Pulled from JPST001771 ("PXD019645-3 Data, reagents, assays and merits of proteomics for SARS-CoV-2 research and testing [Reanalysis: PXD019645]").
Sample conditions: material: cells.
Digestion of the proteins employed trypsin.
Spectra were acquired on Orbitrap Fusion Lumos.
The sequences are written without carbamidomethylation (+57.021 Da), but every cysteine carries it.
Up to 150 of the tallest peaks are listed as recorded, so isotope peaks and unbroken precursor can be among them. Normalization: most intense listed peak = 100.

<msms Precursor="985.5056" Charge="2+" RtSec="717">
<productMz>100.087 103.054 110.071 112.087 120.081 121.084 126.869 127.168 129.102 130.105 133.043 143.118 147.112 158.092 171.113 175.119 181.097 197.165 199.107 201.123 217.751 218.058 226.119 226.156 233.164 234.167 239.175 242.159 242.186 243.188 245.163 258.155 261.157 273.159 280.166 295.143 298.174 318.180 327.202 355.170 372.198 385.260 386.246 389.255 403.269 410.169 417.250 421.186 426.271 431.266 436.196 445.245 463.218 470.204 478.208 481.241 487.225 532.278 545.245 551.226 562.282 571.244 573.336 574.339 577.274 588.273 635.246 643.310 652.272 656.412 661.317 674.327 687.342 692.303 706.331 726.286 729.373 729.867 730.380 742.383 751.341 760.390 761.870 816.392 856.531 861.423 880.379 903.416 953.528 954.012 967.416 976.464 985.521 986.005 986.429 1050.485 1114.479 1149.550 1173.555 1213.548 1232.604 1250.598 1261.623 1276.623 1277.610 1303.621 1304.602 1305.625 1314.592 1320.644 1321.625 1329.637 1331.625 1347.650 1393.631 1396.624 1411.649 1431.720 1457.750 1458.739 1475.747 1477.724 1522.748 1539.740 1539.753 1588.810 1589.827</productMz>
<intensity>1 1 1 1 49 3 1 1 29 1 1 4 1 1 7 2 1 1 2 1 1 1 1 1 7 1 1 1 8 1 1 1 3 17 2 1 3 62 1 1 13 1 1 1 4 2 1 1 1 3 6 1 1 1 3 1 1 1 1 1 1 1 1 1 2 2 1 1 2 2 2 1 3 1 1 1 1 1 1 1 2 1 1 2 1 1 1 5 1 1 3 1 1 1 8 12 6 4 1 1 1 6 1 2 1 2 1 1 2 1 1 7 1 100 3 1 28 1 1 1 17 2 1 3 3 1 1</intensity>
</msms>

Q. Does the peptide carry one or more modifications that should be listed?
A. Yes, this peptide has oxidation on M16.

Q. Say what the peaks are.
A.
175.12 → y(1)
436.20 → y(3)
551.23 → y(4)
652.27 → y(5)
751.34 → y(6)
880.38 → y(7)
967.42 → y(8)
1114.48 → y(9)
1213.55 → y(10)
1314.59 → y(11)
1411.65 → y(12)
706.33 → y(12) 2+
1539.75 → y(13)
171.11 → b(2)
318.18 → b(3)
431.27 → b(4)
656.41 → b(6)
856.53 → b(8)
158.09 → y(1)-NH3
258.16 → y(2)-CH4SO
372.20 → y(3)-CH4SO
487.23 → y(4)-CH4SO
588.27 → y(5)-CH4SO
635.25 → y(5)-NH3
687.34 → y(6)-CH4SO
903.42 → y(8)-CH4SO
1050.49 → y(9)-CH4SO
1149.55 → y(10)-CH4SO
1250.60 → y(11)-CH4SO
1347.65 → y(12)-CH4SO
1393.63 → y(12)-H2O
674.33 → y(12)-CH4SO 2+
1475.75 → y(13)-CH4SO
761.87 → y(13)-NH3 2+
143.12 → a(2)
403.27 → a(4)
280.17 → PTV-H2O internal
298.17 → PTV internal
327.20 → KPT internal
389.26 → FIK internal
426.27 → KPTV internal
445.25 → PTVF internal
463.22 → VFSE internal
532.28 → PTVFS internal
661.32 → PTVFSE internal
112.09 → Imm-R-NH3
120.08 → Imm-F
121.08 → Imm-F isotope

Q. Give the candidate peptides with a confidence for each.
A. GLFIKPTVFSEVTDNM(ox)R 99%

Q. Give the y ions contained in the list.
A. y1, y3, y4, y5, y6, y7, y8, y9, y10, y11, y12 and y13.

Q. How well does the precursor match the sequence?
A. The calculated m/z is 985.5062, so the error is -0.6 ppm.

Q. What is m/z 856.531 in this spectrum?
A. m/z 856.531 corresponds to b(8), i.e. the first 8 residues (GLFIKPTV), charge 1+.

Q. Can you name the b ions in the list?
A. b2, b3, b4, b6 and b8.